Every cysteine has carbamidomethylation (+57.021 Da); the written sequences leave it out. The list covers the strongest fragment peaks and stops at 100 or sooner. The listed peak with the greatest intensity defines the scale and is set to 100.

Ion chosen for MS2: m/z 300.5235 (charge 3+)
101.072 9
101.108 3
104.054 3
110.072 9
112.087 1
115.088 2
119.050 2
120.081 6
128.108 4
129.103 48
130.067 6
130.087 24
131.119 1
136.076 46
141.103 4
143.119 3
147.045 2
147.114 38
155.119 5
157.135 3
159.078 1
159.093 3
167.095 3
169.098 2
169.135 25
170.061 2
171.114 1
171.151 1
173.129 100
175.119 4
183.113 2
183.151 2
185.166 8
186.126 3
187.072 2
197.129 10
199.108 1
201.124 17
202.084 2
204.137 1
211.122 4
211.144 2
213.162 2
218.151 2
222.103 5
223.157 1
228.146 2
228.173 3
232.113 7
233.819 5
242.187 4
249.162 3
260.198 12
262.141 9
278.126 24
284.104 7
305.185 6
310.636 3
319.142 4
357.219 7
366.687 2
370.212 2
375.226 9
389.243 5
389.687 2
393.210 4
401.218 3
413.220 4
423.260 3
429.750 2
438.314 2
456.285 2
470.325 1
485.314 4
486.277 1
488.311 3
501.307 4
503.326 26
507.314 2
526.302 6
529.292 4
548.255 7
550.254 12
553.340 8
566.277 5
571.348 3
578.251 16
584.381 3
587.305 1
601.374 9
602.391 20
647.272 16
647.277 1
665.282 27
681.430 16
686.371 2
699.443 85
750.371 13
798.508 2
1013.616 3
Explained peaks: {"y(1)": 147.114, "y(2)": 262.141, "y(3)": 375.226, "y(4)": 503.326, "y(5)": 602.391, "y(6)": 699.443, "y(6)^3": 233.819, "y(7)": 798.508, "b(2)": 201.124, "y(1)-H2O": 129.103, "y(1)-NH3": 130.087, "y(3)-H2O": 357.219, "y(4)-H2O": 485.314, "y(5)-H2O": 584.381, "y(6)-H2O": 681.430, "b(2)-H2O": 183.113, "a(2)": 173.129, "int. VP-CO": 169.135, "int. VP": 197.129, "int. VK": 228.173, "int. KI": 242.187, "int. VKID": 456.285, "int. PVKID": 553.340, "imm. K": 101.108}
Suggested sequence: TVPVKIDK [99%]
Protein: Signal recognition particle subunit SRP68 (SRP68, Q9UHB9); Position in protein: 302-309; Species: Homo sapiens

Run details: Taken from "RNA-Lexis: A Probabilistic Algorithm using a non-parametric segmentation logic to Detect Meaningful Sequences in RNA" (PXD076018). Material from Homo sapiens was analysed. Digestion enzyme: trypsin. What were the spectra measured on? Orbitrap Exploris 480. These are deconvoluted peaks, so an ion of higher charge, the precursor included, can appear at its 1+ m/z.